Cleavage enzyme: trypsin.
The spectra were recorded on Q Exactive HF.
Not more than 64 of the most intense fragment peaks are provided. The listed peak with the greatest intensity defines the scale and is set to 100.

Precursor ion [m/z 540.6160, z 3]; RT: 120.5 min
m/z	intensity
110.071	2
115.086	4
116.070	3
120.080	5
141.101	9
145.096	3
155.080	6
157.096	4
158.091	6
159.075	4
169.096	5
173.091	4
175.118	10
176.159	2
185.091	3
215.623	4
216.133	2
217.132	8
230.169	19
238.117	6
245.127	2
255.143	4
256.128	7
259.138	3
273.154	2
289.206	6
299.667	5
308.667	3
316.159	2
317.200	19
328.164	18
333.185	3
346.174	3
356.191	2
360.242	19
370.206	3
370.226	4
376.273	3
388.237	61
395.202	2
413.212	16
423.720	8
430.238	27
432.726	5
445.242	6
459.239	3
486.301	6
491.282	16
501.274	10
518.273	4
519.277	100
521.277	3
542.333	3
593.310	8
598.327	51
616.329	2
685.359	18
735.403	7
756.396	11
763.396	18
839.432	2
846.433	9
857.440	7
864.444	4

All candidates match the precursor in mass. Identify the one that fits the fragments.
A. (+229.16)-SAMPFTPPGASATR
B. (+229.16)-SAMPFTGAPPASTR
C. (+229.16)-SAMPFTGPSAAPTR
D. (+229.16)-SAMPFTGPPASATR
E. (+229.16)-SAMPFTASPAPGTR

E
Compare the matched b and y ions: 9 for A, 9 for B, 9 for C, 9 for D and 16 for E.

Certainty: 99%
Fragment matches:
* 519.277 = b3
* 388.237 = b2
* 598.327 = y6
* 430.238 = y4
* 360.242 = a2
* 317.200 = b1
* 230.169 = tag ion
* 763.396 = b5
* 685.359 = y7
* 328.164 = int(PFT-H2O)
* 413.212 = y4-NH3
* 491.282 = a3
* 756.396 = y8
* 175.118 = y1
* 501.274 = y5
* 141.101 = int(PA-CO)
* 846.433 = b6-H2O
* 217.132 = int(PF-CO)
* 735.403 = a5
* 857.440 = y9
* 256.128 = int(ASP)
* 158.091 = y1-NH3
* 155.080 = int(PG)
* 238.117 = int(ASP-H2O)
* 289.206 = a1
* 120.080 = F immonium
* 169.096 = int(PA)
* 299.667 = y6²⁺
* 864.444 = b6
* 215.623 = y4²⁺
* 370.226 = b2-H2O
* 157.096 = int(SP-CO)
* 159.075 = int(AS)
* 173.091 = int(TA)
* 145.096 = int(TA-CO)
* 185.091 = int(SP)
* 259.138 = y2-NH3
* 333.185 = y3
* 346.174 = int(PFT)
* 245.127 = int(PF)
* 616.329 = b4
* 839.432 = y9-H2O
* 316.159 = y3-NH3